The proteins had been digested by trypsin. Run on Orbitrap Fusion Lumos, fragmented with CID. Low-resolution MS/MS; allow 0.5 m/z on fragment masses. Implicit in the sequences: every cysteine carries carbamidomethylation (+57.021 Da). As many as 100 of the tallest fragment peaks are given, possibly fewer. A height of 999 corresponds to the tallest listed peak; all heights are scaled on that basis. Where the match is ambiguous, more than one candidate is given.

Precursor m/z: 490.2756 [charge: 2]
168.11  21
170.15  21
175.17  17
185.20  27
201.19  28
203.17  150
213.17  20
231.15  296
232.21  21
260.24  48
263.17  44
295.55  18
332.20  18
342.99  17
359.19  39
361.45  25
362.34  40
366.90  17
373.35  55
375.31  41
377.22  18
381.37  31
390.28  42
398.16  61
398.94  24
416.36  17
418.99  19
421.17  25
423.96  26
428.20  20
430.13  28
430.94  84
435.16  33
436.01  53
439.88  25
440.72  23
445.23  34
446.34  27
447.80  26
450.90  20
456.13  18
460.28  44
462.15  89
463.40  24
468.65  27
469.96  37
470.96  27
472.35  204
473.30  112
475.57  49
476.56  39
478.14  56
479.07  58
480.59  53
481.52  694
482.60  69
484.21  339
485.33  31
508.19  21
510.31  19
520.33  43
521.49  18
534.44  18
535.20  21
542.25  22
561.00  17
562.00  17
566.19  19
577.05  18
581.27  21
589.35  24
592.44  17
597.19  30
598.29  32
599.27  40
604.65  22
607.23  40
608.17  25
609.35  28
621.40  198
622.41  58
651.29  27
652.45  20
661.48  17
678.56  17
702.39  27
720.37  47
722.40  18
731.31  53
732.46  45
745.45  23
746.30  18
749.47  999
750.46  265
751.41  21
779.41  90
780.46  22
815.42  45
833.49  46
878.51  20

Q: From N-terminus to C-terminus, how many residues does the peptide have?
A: Number of residues: 8.

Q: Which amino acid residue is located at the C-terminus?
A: Lysine (K)

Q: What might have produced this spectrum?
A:
- TEQTFILK (0.99)

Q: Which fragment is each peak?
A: 203.17 a2 | 231.15 b2 | 260.24 y2 | 359.19 b3 | 373.35 y3 | 430.94 y7-H2O^2+ | 460.28 b4 | 481.52 precursor-H2O^2+ | 520.33 y4 | 521.49 y4 isotope | 589.35 b5-H2O | 607.23 b5 | 621.40 y5 | 622.41 y5 isotope | 702.39 b6-H2O | 720.37 b6 | 749.47 y6 | 750.46 y6 isotope | 815.42 b7-H2O | 833.49 b7

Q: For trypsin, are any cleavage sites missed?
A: No site was missed.

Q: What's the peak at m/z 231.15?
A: The ion b2 accounts for m/z 231.15: the first 2 residues (TE), charge 1+.

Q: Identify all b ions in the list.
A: b2, b3, b4, b5, b6 and b7.

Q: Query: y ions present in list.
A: y2, y3, y4, y5 and y6.